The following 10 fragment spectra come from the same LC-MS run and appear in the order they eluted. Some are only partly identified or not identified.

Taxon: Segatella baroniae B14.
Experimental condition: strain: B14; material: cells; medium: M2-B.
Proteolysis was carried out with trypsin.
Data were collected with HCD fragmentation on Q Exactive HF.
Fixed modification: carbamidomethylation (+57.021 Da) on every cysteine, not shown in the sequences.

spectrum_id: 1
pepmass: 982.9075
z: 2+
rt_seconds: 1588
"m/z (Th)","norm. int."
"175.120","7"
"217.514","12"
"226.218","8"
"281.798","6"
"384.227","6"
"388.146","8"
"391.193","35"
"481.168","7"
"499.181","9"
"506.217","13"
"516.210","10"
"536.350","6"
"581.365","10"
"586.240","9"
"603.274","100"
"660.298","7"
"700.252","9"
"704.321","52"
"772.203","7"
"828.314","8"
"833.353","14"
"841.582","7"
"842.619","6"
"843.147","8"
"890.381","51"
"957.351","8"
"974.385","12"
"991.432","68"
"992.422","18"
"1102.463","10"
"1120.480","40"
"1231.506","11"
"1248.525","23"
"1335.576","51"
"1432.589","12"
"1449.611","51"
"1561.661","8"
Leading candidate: N(deam)GNTQNSQETGETPDSER 70%; else NGN(deam)TQNSQETGETPDSER 25%
Labelled peaks, assuming the first: 175.120 -> y1; 388.146 -> b4; 391.193 -> y3; 499.181 -> b5-NH3; 506.217 -> y4; 516.210 -> b5; 586.240 -> y5-NH3; 603.274 -> y5; 700.252 -> b7-NH3; 704.321 -> y6; 828.314 -> b8-NH3; 833.353 -> y7; 890.381 -> y8; 957.351 -> b9-NH3; 974.385 -> b9; 991.432 -> y9; 1102.463 -> y10-H2O; 1120.480 -> y10; 1231.506 -> y11-NH3; 1248.525 -> y11; 1335.576 -> y12; 1432.589 -> y13-NH3; 1449.611 -> y13

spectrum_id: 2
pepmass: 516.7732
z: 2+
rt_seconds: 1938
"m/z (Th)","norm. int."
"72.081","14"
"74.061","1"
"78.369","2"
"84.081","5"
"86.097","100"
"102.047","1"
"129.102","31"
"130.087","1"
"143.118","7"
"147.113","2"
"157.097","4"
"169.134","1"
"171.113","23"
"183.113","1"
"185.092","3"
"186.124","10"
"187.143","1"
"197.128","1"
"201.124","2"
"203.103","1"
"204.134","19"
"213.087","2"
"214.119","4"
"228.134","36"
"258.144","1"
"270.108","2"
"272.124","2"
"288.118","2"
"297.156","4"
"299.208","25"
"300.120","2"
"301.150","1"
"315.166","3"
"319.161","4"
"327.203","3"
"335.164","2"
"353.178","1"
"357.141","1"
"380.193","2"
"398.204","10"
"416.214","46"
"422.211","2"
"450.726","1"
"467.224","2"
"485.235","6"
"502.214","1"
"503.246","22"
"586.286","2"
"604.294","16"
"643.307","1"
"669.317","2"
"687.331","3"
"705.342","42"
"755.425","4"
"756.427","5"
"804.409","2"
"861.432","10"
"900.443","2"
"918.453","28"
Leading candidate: IGGVTTSPDGK isolated at M+1 99%
Modified residues: none
Intensity explained: 94%
Residues the ladder does not order: none
Labelled peaks: 72.081 -> Imm-V; 74.061 -> Imm-T; 84.081 -> Imm-K-NH3; 86.097 -> Imm-L/I; 129.102 -> y1-H2O; 130.087 -> y1-NH3; 143.118 -> a2; 147.113 -> y1; 157.097 -> GV internal; 171.113 -> b2; 183.113 -> VT-H2O internal; 185.092 -> SP internal; 186.124 -> y2-H2O; 201.124 -> VT internal; 203.103 -> TT internal; 204.134 -> y2; 213.087 -> PD internal; 214.119 -> GGV internal; 228.134 -> b3; 258.144 -> GVT internal; 270.108 -> PDG internal; 299.208 -> a4; 300.120 -> SPD internal; 301.150 -> y3-H2O; 315.166 -> GGVT internal; 319.161 -> y3; 327.203 -> b4; 353.178 -> y7²⁺; 357.141 -> SPDG internal; 398.204 -> y4-H2O; 416.214 -> y4; 422.211 -> y9-H2O²⁺; 450.726 -> y10-H2O²⁺; 485.235 -> y5-H2O; 503.246 -> y5; 586.286 -> y6-H2O; 604.294 -> y6; 687.331 -> y7-H2O; 705.342 -> y7; 804.409 -> y8; 861.432 -> y9; 900.443 -> y10-H2O; 918.453 -> y10

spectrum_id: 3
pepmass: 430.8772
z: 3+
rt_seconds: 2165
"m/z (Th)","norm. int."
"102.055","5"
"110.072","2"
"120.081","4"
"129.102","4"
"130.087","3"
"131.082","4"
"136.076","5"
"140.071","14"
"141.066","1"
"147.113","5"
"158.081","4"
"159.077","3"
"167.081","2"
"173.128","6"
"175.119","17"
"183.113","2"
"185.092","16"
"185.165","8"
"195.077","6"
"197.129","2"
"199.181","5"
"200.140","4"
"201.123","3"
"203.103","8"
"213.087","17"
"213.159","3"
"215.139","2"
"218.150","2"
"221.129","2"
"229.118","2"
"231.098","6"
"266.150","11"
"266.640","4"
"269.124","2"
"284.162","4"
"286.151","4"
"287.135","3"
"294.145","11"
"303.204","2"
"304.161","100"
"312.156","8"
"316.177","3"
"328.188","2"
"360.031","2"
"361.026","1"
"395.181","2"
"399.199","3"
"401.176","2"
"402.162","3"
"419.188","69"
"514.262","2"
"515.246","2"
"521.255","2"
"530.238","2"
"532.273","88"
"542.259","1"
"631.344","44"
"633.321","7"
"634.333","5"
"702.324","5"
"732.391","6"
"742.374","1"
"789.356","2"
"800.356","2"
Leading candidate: QLTFNDEHTGK isolated at M+1 30%; else anything else 70%
Labelled peaks: 102.055 -> Imm-E; 110.072 -> Imm-H; 120.081 -> Imm-F; 129.102 -> y1-H2O; 130.087 -> y1-NH3; 147.113 -> y1; 800.356 -> y7

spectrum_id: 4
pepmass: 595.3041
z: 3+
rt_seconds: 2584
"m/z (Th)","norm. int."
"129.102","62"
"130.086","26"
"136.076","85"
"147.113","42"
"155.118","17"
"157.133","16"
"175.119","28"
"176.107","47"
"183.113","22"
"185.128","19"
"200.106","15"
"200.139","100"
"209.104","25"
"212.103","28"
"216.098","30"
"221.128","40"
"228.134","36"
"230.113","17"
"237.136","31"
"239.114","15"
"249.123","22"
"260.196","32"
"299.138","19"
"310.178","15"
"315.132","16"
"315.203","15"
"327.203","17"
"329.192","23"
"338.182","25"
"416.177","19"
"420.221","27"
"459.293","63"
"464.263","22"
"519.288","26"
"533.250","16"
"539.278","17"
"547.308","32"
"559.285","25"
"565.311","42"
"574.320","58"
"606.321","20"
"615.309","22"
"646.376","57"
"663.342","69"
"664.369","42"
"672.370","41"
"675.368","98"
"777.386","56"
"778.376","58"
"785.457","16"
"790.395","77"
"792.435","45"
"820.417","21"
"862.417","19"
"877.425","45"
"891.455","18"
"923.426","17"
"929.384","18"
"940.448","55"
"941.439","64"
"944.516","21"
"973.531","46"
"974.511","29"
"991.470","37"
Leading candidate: NLVHTVQNSDTDAQIK isolated at M+1 99%
Modified residues: none
Intensity explained: 42%
Residues the ladder does not order: N1-L2, V6-Q7, A13-Q14
Labelled peaks: 129.102 -> y1-H2O; 130.086 -> y1-NH3; 147.113 -> y1; 200.139 -> a2; 228.134 -> b2; 237.136 -> VH internal; 239.114 -> HT internal; 260.196 -> y2; 310.178 -> b3-NH3; 315.132 -> DAQ internal; 327.203 -> b3; 338.182 -> VHT internal; 416.177 -> TDAQ internal; 459.293 -> y4; 464.263 -> b4; 565.311 -> b5; 574.320 -> y5; 675.368 -> y6; 790.395 -> y7; 792.435 -> b7; 877.425 -> y8; 991.470 -> y9

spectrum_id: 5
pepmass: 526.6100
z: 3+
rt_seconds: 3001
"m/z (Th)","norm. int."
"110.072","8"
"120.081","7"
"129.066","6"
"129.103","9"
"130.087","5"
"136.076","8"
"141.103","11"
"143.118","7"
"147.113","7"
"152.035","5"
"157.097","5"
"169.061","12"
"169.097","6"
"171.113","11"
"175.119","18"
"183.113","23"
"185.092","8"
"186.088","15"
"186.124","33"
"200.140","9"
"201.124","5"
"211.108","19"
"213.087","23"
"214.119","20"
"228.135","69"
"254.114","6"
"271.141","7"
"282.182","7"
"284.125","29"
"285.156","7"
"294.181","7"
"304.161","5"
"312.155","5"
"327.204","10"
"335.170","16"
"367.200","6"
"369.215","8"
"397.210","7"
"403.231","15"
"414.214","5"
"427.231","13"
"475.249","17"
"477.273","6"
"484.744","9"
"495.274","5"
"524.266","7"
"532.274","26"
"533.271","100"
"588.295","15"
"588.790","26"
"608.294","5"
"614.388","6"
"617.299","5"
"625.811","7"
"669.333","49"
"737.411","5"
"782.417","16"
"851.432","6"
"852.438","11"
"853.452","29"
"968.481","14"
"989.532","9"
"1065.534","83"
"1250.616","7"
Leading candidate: INVGQPDALHEVER isolated at M+1 99%
Modified residues: none
Intensity explained: 77%
Residues the ladder does not order: I1-N2, G4-Q5
Labelled peaks: 110.072 -> Imm-H; 129.103 -> VG-CO internal; 157.097 -> VG internal; 175.119 -> y1; 185.092 -> PD-CO internal; 186.088 -> GQ internal; 186.124 -> NV-CO internal; 200.140 -> a2; 211.108 -> b2-NH3; 213.087 -> PD internal; 214.119 -> NV internal; 228.135 -> b2; 271.141 -> NVG internal; 284.125 -> PDA internal; 285.156 -> VGQ internal; 304.161 -> y2; 327.204 -> b3; 335.170 -> y5²⁺; 367.200 -> b4-NH3; 397.210 -> PDAL internal; 403.231 -> y3; 427.231 -> y7²⁺; 484.744 -> y8²⁺; 524.266 -> y9-H2O²⁺; 532.274 -> y4; 533.271 -> y9²⁺; 588.295 -> y10-H2O²⁺; 588.790 -> y10-NH3²⁺; 617.299 -> y11-NH3²⁺; 625.811 -> y11²⁺; 669.333 -> y5; 782.417 -> y6; 853.452 -> y7; 968.481 -> y8; 1065.534 -> y9; 1250.616 -> y11

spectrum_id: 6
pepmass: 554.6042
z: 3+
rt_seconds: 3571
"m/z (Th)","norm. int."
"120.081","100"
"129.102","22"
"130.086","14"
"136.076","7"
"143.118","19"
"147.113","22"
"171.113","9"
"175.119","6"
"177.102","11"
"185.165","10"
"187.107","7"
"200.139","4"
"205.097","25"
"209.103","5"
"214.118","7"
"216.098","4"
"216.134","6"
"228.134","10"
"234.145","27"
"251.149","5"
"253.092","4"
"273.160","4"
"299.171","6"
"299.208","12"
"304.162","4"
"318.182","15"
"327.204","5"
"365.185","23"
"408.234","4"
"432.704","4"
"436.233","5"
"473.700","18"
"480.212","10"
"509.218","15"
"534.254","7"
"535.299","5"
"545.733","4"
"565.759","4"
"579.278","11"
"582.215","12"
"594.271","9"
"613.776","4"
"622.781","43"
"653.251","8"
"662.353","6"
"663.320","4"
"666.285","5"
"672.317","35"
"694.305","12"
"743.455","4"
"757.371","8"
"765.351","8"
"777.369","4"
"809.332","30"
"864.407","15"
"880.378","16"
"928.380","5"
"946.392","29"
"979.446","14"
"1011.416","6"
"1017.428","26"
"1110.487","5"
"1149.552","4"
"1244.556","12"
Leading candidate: FGIVGGIAHDDVDMSK isolated at M+1 99%
Modified residues: none
Intensity explained: 75%
Residues the ladder does not order: none
Labelled peaks: 120.081 -> Imm-F; 129.102 -> y1-H2O; 130.086 -> y1-NH3; 143.118 -> GI-CO internal; 147.113 -> y1; 171.113 -> GI internal; 177.102 -> a2; 205.097 -> b2; 209.103 -> AH internal; 214.118 -> VGG internal; 216.134 -> y2-H2O; 228.134 -> GGI internal; 234.145 -> y2; 253.092 -> HD internal; 299.171 -> GGIA internal; 318.182 -> b3; 327.204 -> GIVG internal; 365.185 -> y3; 473.700 -> y8²⁺; 480.212 -> y4; 509.218 -> y9²⁺; 565.759 -> y10²⁺; 579.278 -> y5; 594.271 -> y11²⁺; 613.776 -> y12-H2O²⁺; 622.781 -> y12²⁺; 672.317 -> y13²⁺; 694.305 -> y6; 757.371 -> y15²⁺; 809.332 -> y7; 928.380 -> y8-H2O; 946.392 -> y8; 1017.428 -> y9; 1244.556 -> y12

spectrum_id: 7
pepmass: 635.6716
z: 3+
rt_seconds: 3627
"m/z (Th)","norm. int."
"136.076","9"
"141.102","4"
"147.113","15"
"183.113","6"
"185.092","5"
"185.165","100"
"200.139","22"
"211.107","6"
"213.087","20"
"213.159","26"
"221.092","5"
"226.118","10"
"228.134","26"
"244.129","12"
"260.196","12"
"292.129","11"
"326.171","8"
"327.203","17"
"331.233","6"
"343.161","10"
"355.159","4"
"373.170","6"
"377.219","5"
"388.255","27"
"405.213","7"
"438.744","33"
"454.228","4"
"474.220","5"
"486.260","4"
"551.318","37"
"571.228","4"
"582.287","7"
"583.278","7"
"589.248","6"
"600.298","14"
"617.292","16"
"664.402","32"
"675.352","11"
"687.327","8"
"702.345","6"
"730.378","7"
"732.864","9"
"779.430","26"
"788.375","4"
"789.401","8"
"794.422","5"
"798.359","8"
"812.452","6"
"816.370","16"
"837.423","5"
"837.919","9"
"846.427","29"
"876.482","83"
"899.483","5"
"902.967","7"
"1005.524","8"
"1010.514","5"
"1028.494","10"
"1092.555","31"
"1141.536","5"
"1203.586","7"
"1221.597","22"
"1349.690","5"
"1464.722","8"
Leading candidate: VINLDKESEPDIYGAIK isolated at M+1 99%
Modified residues: none
Intensity explained: 84%
Residues the ladder does not order: none
Labelled peaks: 136.076 -> Imm-Y; 147.113 -> y1; 185.092 -> PD-CO internal; 185.165 -> a2; 200.139 -> IN-CO internal; 213.087 -> PD internal; 213.159 -> b2; 221.092 -> YG internal; 228.134 -> IN internal; 244.129 -> DK internal; 260.196 -> y2; 292.129 -> YGA internal; 326.171 -> PDI internal; 327.203 -> b3; 331.233 -> y3; 343.161 -> NLD internal; 355.159 -> DKE-H2O internal; 373.170 -> DKE internal; 388.255 -> y4; 405.213 -> IYGA internal; 438.744 -> y8²⁺; 474.220 -> KESE internal; 551.318 -> y5; 617.292 -> PDIYGA internal; 664.402 -> y6; 675.352 -> y12²⁺; 732.864 -> y13²⁺; 779.430 -> y7; 789.401 -> y14²⁺; 812.452 -> b7; 837.423 -> y15-H2O²⁺; 837.919 -> y15-NH3²⁺; 846.427 -> y15²⁺; 876.482 -> y8; 899.483 -> b8; 902.967 -> y16²⁺; 1005.524 -> y9; 1010.514 -> b9-H2O; 1092.555 -> y10; 1203.586 -> y11-H2O; 1221.597 -> y11; 1349.690 -> y12; 1464.722 -> y13

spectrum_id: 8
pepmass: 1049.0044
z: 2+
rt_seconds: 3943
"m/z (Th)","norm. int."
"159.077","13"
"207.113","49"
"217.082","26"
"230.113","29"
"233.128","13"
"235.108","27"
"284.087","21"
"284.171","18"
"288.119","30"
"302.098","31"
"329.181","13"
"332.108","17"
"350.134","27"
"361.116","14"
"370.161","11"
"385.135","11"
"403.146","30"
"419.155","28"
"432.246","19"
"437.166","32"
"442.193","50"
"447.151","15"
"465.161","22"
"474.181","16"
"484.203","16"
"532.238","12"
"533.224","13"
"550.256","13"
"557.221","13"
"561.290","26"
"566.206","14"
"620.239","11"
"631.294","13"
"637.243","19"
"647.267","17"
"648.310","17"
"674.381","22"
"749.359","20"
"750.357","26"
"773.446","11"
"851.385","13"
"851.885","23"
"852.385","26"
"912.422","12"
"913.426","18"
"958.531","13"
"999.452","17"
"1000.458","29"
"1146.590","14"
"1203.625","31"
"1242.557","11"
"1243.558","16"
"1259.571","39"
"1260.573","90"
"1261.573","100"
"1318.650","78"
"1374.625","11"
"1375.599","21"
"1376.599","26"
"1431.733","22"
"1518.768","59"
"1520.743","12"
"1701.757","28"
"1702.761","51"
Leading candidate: EGDYISLN(deam)GSTGQVLEGEVK isolated at M+1 90%
Modified residues: deamidation on N8
Intensity explained: 26%
Residues the ladder does not order: E1-D3, G9-T11, G12-Q13, V14-L15, G17-K20
Labelled peaks: 159.077 -> a2; 284.087 -> b3-H2O; 302.098 -> b3; 432.246 -> y4; 437.166 -> a4; 447.151 -> b4-H2O; 465.161 -> b4; 561.290 -> y5; 647.267 -> b6-H2O; 773.446 -> y7; 958.531 -> y9; 1203.625 -> y12; 1318.650 -> y13; 1431.733 -> y14; 1518.768 -> y15

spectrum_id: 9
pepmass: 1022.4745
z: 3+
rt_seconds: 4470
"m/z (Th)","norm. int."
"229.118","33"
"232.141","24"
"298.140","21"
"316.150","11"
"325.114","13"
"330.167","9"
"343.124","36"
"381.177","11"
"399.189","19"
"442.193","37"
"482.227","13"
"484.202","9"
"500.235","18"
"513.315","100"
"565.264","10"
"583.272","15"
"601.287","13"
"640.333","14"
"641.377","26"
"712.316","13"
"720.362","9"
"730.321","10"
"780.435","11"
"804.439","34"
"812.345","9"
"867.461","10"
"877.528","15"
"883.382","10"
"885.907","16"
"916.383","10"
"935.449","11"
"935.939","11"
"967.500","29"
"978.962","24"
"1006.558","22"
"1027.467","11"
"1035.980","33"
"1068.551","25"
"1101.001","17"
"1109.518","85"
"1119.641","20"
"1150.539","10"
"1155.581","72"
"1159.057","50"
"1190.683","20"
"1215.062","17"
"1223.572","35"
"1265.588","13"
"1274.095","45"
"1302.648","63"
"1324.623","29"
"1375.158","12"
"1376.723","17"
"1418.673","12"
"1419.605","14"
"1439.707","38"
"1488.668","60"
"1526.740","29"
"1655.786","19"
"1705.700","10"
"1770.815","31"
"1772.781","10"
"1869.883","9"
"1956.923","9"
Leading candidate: DLSTTTEVFNSVDESHFSTYYQPAIGR isolated at M+1 99%
Modified residues: none
Intensity explained: 72%
Residues the ladder does not order: D1-L2, P23-I25, G26-R27
Labelled peaks: 229.118 -> b2; 232.141 -> y2; 298.140 -> b3-H2O; 316.150 -> b3; 330.167 -> TEV internal; 399.189 -> b4-H2O; 500.235 -> b5-H2O; 513.315 -> y5; 601.287 -> b6-H2O; 641.377 -> y6; 720.362 -> y12²⁺; 730.321 -> b7-H2O; 804.439 -> y7; 885.907 -> y15²⁺; 935.449 -> y16²⁺; 967.500 -> y8; 978.962 -> y17²⁺; 1027.467 -> y18-NH3²⁺; 1035.980 -> y18²⁺; 1068.551 -> y9; 1101.001 -> y19-NH3²⁺; 1109.518 -> y19²⁺; 1150.539 -> y20-NH3²⁺; 1155.581 -> y10; 1159.057 -> y20²⁺; 1215.062 -> y21-NH3²⁺; 1223.572 -> y21²⁺; 1265.588 -> y22-NH3²⁺; 1274.095 -> y22²⁺; 1302.648 -> y11; 1324.623 -> y23²⁺; 1375.158 -> y24²⁺; 1418.673 -> y25²⁺; 1439.707 -> y12; 1526.740 -> y13; 1655.786 -> y14; 1770.815 -> y15; 1869.883 -> y16; 1956.923 -> y17

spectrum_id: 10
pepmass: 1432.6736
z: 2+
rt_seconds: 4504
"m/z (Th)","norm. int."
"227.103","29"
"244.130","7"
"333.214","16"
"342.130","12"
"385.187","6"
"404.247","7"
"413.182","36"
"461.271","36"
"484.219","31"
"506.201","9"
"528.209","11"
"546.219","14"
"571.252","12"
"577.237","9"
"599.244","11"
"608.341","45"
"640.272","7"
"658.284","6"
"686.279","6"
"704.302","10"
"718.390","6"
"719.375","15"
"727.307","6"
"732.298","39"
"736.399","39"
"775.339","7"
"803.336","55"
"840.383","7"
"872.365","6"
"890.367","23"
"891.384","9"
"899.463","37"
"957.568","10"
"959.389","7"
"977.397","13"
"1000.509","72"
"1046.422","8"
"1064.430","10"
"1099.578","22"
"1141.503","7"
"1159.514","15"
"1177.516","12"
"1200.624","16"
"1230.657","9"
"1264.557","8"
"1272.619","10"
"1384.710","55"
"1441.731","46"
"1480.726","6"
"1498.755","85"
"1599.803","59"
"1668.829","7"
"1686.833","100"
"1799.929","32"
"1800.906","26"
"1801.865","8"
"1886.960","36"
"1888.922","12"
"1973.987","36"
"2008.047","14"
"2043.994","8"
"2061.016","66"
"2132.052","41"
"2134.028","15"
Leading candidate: GFDPEWASSSLSTGGPSTVTYQFGASVK isolated at M+1 99%
Modified residues: none
Intensity explained: 87%
Residues the ladder does not order: G1-D3, P4-E5, P16-S17, S26-K28
Labelled peaks: 227.103 -> PE internal; 333.214 -> y3; 342.130 -> DPE internal; 404.247 -> y4; 413.182 -> PEW internal; 461.271 -> y5; 484.219 -> PEWA internal; 528.209 -> b5-H2O; 546.219 -> b5; 571.252 -> PEWAS internal; 608.341 -> y6; 658.284 -> PEWASS internal; 704.302 -> a6; 718.390 -> y7-H2O; 719.375 -> y7-NH3; 732.298 -> b6; 736.399 -> y7; 775.339 -> a7; 803.336 -> b7; 872.365 -> b8-H2O; 890.367 -> b8; 899.463 -> y8; 959.389 -> b9-H2O; 977.397 -> b9; 1000.509 -> y9; 1046.422 -> b10-H2O; 1064.430 -> b10; 1099.578 -> y10; 1159.514 -> b11-H2O; 1177.516 -> b11; 1200.624 -> y11; 1264.557 -> b12; 1272.619 -> y25²⁺; 1384.710 -> y13; 1441.731 -> y14; 1498.755 -> y15; 1599.803 -> y16; 1668.829 -> y17-H2O; 1686.833 -> y17; 1799.929 -> y18; 1886.960 -> y19; 1973.987 -> y20; 2043.994 -> y21-NH3; 2061.016 -> y21; 2132.052 -> y22